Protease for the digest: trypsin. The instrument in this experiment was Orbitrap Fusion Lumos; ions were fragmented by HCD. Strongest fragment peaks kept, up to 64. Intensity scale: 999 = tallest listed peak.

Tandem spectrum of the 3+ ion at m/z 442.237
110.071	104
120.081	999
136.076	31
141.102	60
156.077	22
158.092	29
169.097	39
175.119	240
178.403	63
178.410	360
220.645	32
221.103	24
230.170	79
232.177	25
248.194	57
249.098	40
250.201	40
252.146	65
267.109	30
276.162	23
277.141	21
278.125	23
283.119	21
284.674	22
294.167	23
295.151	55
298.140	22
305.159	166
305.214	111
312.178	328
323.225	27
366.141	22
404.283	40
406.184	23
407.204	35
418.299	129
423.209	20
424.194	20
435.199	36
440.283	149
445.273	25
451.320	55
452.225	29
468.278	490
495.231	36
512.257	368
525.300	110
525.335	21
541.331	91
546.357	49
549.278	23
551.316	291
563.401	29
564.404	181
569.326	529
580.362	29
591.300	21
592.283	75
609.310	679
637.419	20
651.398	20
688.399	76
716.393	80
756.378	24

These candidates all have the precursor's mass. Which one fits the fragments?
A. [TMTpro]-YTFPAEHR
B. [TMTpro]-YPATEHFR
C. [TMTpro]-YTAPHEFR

Select A ([TMTpro]-YTFPAEHR).

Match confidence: 0.99
Matched peaks:
110.071 → Imm-H
120.081 → Imm-F
136.076 → Imm-Y
141.102 → int PA-28
158.092 → y1-17
169.097 → int PA
175.119 → y1
249.098 → int EH-18
267.109 → int EH
294.167 → y2-18
295.151 → y2-17
298.140 → int PAE
305.159 → y5^2
305.214 → cleaved tag
312.178 → y2
423.209 → y3-18
424.194 → y3-17
435.199 → int PAEH
440.283 → a1
468.278 → b1
495.231 → y4-17
512.257 → y4
541.331 → a2
551.316 → b2-18
569.326 → b2
591.300 → y5-18
592.283 → y5-17
609.310 → y5
688.399 → a3
716.393 → b3
756.378 → y6